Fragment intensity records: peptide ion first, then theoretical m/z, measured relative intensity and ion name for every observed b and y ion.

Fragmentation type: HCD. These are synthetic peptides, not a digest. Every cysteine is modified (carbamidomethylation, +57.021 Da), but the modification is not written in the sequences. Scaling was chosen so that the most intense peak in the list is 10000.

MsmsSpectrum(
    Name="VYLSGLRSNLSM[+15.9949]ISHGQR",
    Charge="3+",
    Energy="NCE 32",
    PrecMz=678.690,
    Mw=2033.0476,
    ions=[(175.119, 1122, "y_1"), (249.133, 306, "y_4 2+"), (263.139, 4082, "b_2"), (292.649, 204, "y_5 2+"), (349.191, 306, "y_6 2+"), (360.199, 816, "y_3"), (376.223, 816, "b_3"), (422.708, 204, "y_7 2+"), (466.224, 306, "y_8 2+"), (497.258, 1122, "y_4"), (584.290, 2347, "y_5"), (669.348, 204, "b_12 2+"), (697.374, 1224, "y_6"), (786.407, 2142, "y_14 2+"), (829.923, 6938, "y_15 2+"), (844.409, 408, "y_7"), (886.465, 10000, "y_16 2+"), (967.997, 3264, "y_17 2+"), (990.537, 714, "b_9")]
)

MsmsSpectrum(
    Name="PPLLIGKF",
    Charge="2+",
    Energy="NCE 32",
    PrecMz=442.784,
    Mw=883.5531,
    ions=[(166.086, 7998, "y_1"), (195.113, 1500, "b_2"), (294.181, 2600, "y_2"), (308.197, 5098, "b_3"), (351.203, 4700, "y_3"), (394.257, 3201, "y_7 2+"), (421.281, 10000, "b_4"), (464.287, 2500, "y_4"), (534.365, 3401, "b_5"), (577.371, 3899, "y_5"), (591.386, 1899, "b_6"), (690.455, 1899, "y_6"), (719.481, 2800, "b_7"), (787.508, 4199, "y_7")]
)

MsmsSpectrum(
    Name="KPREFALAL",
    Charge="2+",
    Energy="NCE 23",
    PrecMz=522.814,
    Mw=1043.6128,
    ions=[(132.102, 800, "y_1"), (203.139, 1600, "y_2"), (316.223, 200, "y_3"), (365.206, 100, "b_6 2+"), (421.748, 3201, "b_7 2+"), (457.266, 10000, "b_8 2+"), (729.404, 700, "b_6"), (842.488, 2200, "b_7"), (913.525, 1100, "b_8"), (916.525, 600, "y_8")]
)

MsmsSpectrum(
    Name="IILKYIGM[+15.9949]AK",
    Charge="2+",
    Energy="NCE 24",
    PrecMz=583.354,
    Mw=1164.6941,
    ions=[(147.113, 1000, "y_1"), (218.150, 400, "y_2"), (227.175, 6099, "b_2"), (340.259, 1500, "b_3"), (413.728, 1300, "y_7 2+"), (422.207, 1600, "y_4"), (468.354, 700, "b_4"), (470.270, 10000, "y_8 2+"), (526.812, 2900, "y_9 2+"), (535.291, 2100, "y_5"), (631.418, 1200, "b_5"), (698.354, 6499, "y_6"), (744.502, 1000, "b_6"), (826.449, 4399, "y_7"), (939.533, 6899, "y_8"), (948.559, 500, "b_8"), (1019.596, 1000, "b_9")]
)

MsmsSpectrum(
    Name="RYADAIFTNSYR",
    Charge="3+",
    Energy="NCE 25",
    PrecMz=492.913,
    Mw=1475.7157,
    ions=[(175.119, 400, "y_1"), (289.140, 200, "b_5 2+"), (320.656, 700, "y_5 2+"), (338.182, 400, "y_2"), (394.190, 1500, "y_6 2+"), (419.216, 100, "b_7 2+"), (425.214, 1600, "y_3"), (469.740, 300, "b_8 2+"), (486.251, 200, "y_8 2+"), (506.236, 1801, "b_4"), (539.257, 4099, "y_4"), (577.273, 10000, "b_5"), (579.283, 100, "y_10 2+"), (640.305, 6299, "y_5"), (690.357, 9600, "b_6"), (787.373, 5801, "y_6"), (837.425, 1700, "b_7"), (938.473, 200, "b_8")]
)

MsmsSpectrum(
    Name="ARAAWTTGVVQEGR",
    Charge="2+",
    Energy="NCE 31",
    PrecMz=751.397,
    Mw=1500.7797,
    ions=[(175.119, 3899, "y_1"), (228.146, 2500, "b_2"), (232.140, 10000, "y_2"), (299.183, 700, "b_3"), (361.183, 600, "y_3"), (370.220, 800, "b_4"), (457.746, 800, "b_9 2+"), (489.242, 1200, "y_4"), (507.280, 500, "b_10 2+"), (556.299, 1300, "b_5"), (588.310, 1400, "y_5"), (635.831, 600, "b_12 2+"), (657.347, 800, "b_6"), (687.378, 1000, "y_6"), (715.879, 500, "y_13 2+"), (744.400, 2800, "y_7"), (758.394, 1000, "b_7"), (815.416, 1500, "b_8"), (845.448, 3799, "y_8"), (914.484, 3201, "b_9"), (946.495, 5698, "y_9"), (1013.553, 3701, "b_10"), (1132.575, 3401, "y_10"), (1141.611, 1600, "b_11"), (1203.612, 1899, "y_11"), (1270.654, 4700, "b_12"), (1274.649, 5498, "y_12")]
)

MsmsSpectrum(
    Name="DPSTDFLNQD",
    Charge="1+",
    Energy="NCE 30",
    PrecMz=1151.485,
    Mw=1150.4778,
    ions=[(213.087, 1200, "b_2"), (262.103, 1300, "y_2"), (300.119, 1200, "b_3"), (376.146, 1100, "y_3"), (401.167, 5898, "b_4"), (489.230, 600, "y_4"), (516.194, 5400, "b_5"), (636.299, 700, "y_5"), (663.262, 10000, "b_6"), (776.346, 5898, "b_7"), (890.389, 1700, "b_8"), (1018.448, 600, "b_9")]
)

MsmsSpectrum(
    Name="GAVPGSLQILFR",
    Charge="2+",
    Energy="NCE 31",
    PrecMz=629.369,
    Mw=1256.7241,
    ions=[(175.119, 300, "y_1"), (228.134, 500, "b_3"), (322.187, 500, "y_2"), (435.271, 700, "y_3"), (515.806, 10000, "y_9 2+"), (548.355, 900, "y_4"), (565.340, 300, "y_10 2+"), (676.414, 1300, "y_5"), (789.498, 600, "y_6"), (876.530, 1200, "y_7"), (933.552, 2400, "y_8"), (1030.604, 6099, "y_9")]
)

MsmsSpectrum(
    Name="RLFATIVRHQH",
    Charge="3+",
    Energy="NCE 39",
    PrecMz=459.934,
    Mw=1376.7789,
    ions=[(156.077, 10000, "y_1"), (270.192, 700, "b_2"), (284.135, 400, "y_2"), (417.261, 1200, "b_3"), (421.194, 300, "y_3"), (479.303, 2900, "b_8 2+"), (488.298, 1700, "b_4"), (547.833, 1100, "b_9 2+"), (554.804, 100, "y_9 2+"), (577.295, 500, "y_4"), (589.346, 2000, "b_5"), (611.862, 400, "b_10 2+"), (676.364, 800, "y_5"), (702.430, 800, "b_6"), (789.448, 200, "y_6"), (801.498, 800, "b_7"), (890.495, 100, "y_7"), (957.599, 300, "b_8"), (961.533, 100, "y_8")]
)

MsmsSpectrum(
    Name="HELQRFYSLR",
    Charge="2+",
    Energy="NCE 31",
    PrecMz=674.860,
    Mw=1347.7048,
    ions=[(175.119, 10000, "y_1"), (267.109, 7202, "b_2"), (288.203, 600, "y_2"), (380.193, 1100, "b_3"), (531.262, 1000, "b_8 2+"), (538.298, 800, "y_4"), (541.809, 9800, "y_8 2+"), (606.330, 700, "y_9 2+"), (664.353, 900, "b_5"), (685.367, 3501, "y_5"), (974.484, 800, "b_7"), (1061.516, 900, "b_8"), (1174.600, 3301, "b_9")]
)